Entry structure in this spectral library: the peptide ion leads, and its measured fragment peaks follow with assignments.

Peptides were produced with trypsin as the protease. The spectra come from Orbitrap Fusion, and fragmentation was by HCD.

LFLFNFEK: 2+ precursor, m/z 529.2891
233.164 <100> (a(2))
797.418 <63> (y(6))
120.081 <54> (Imm-F)
261.159 <48> (b(2))
684.334 <29> (y(5))
173.128 <25>
945.488 <16> (y(7) iso1)
944.485 <16> (y(7))
537.267 <13> (y(4))
423.223 <8> (y(3))
201.123 <7>
574.319 <7>
262.118 <7> (internal FN)
147.112 <7> (y(1))
129.102 <6> (y(1)-H2O)
375.202 <6> (internal LFN)
374.241 <5> (b(3))
136.075 <5>
201.105 <5>
229.100 <5>
276.155 <4> (y(2))
546.288 <4>
576.325 <4>
102.055 <4> (Imm-E)
687.404 <3>
157.133 <3>
689.409 <3>
153.102 <3>
619.254 <3>
185.128 <3>
730.408 <3>
173.453 <3>
130.086 <3> (y(1)-NH3)
503.282 <3>
175.119 <3>
494.275 <2>
391.161 <2> (internal NFE)
651.312 <2>
843.491 <2>
522.270 <2> (internal FLFN)
324.130 <2>
736.381 <2>
659.372 <2>
314.171 <2>
409.186 <2> (internal FNF)
258.145 <2> (y(2)-H2O)
201.087 <2>
735.376 <2>
520.240 <2> (y(4)-NH3)
780.397 <2> (y(6)-NH3)
234.123 <2> (internal FN-CO)
475.251 <2>
226.118 <2>
437.214 <2>
490.211 <2>
730.323 <2>
690.290 <2>
376.169 <2>
277.118 <2> (internal FE)
186.123 <2>
159.091 <2>
538.227 <2> (internal FNFE)
110.071 <2>
550.298 <1>
Certainty: 0.99

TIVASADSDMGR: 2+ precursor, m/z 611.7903
187.144 <100> (a(2))
215.139 <69> (b(2))
1009.443 <39> (y(10) iso1)
910.375 <35> (y(9) iso1)
909.372 <35> (y(9))
1008.440 <31> (y(10))
838.335 <30> (y(8))
314.207 <20> (b(3))
615.348 <12>
751.304 <11> (y(7))
680.267 <10> (y(6))
565.240 <10> (y(5))
363.181 <10> (y(3))
614.346 <9>
171.113 <9> (internal VA)
143.118 <9> (internal VA-CO)
233.165 <6>
175.119 <5> (y(1))
129.102 <4>
385.245 <4> (b(4))
185.165 <4> (internal IV-CO)
615.302 <4>
262.086 <4>
244.075 <4>
234.090 <4>
966.462 <4>
147.113 <3>
258.145 <3> (internal VAS)
613.810 <3>
261.158 <3>
213.160 <3> (internal IV)
343.143 <3>
732.398 <3>
244.165 <3>
496.220 <3>
232.140 <2> (y(2))
837.420 <2>
120.081 <2>
960.528 <2>
159.076 <2> (internal AS)
959.523 <2>
861.456 <2>
698.355 <2>
478.208 <2> (y(4))
860.454 <2>
557.275 <2>
991.432 <2> (b(10))
133.043 <2>
454.266 <2> (b(5)-H2O)
962.533 <2>
661.359 <2>
268.166 <2>
687.441 <2>
843.434 <2>
130.086 <2>
171.076 <2>
269.186 <2>
730.391 <2>
355.070 <2>
1021.497 <2>
311.172 <1>
209.103 <1>
358.209 <1>
893.364 <1>
Certainty: 0.99

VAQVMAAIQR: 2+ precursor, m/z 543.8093
299.171 <100> (b(3))
143.118 <90> (a(2))
587.351 <82>
171.113 <80> (b(2))
689.376 <71> (y(6))
918.512 <49>
916.506 <46> (y(8))
789.446 <43>
558.335 <41> (y(5))
788.444 <41> (y(7))
589.357 <36>
244.165 <34>
129.102 <25>
487.299 <24> (y(4))
286.139 <24>
449.750 <23>
700.434 <23>
987.543 <22> (y(9))
989.548 <21>
185.164 <20>
398.239 <20> (b(4))
200.103 <20> (internal AQ)
175.119 <19> (y(1))
201.123 <19>
370.244 <17> (a(4))
147.112 <17>
159.091 <16>
199.180 <16>
702.441 <15>
387.187 <15>
200.139 <15> (internal QV-CO)
217.082 <15>
274.187 <14>
173.128 <14>
110.071 <14>
215.139 <14>
416.261 <14> (y(3))
303.178 <14> (y(2))
228.134 <13> (internal QV)
136.075 <13>
187.144 <12>
213.160 <12>
218.150 <11>
315.203 <11>
242.149 <11> (internal IQ)
801.482 <11>
157.133 <11> (internal AI-CO)
185.128 <11> (internal AI)
104.053 <11> (Imm-M)
803.487 <11>
346.208 <10>
459.292 <10>
304.132 <10>
369.176 <10>
171.149 <10>
859.425 <10>
229.118 <9>
214.118 <9>
145.124 <9>
288.119 <9>
231.116 <9> (internal VM)
530.328 <9>
186.123 <9>
327.130 <9>
Certainty: 0.99

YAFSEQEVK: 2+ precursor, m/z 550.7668
136.076 <100> (Imm-Y)
207.112 <77> (a(2))
235.107 <52> (b(2))
866.422 <49> (y(7))
369.212 <31>
120.081 <30> (Imm-F)
443.231 <30>
719.356 <25> (y(6))
298.176 <25>
185.164 <23>
280.165 <18>
637.328 <18>
147.112 <17> (y(1))
553.296 <15>
749.358 <15>
185.092 <15>
313.114 <15>
887.459 <15>
886.456 <14>
538.261 <14>
937.458 <13> (y(8))
885.454 <13>
129.102 <12> (y(1)-H2O)
272.171 <11>
244.092 <11>
213.159 <10>
536.248 <10>
175.119 <10>
185.128 <10>
590.324 <9>
368.156 <8>
430.240 <8>
341.218 <8>
409.218 <8>
167.081 <8>
110.071 <7>
173.455 <7>
159.076 <7>
130.086 <7> (y(1)-NH3)
635.321 <7>
249.159 <6>
632.323 <6> (y(5))
689.391 <6>
246.181 <6> (y(2))
836.460 <6>
238.118 <6>
197.128 <5>
143.118 <5>
187.071 <5>
434.218 <5>
104.053 <5>
539.783 <5>
821.343 <5>
219.114 <5> (internal AF)
503.284 <5> (y(4))
366.202 <5>
685.359 <5>
798.388 <5>
187.171 <5>
797.388 <5>
253.118 <4>
444.154 <4>
786.431 <4>
262.151 <4>
Certainty: 0.99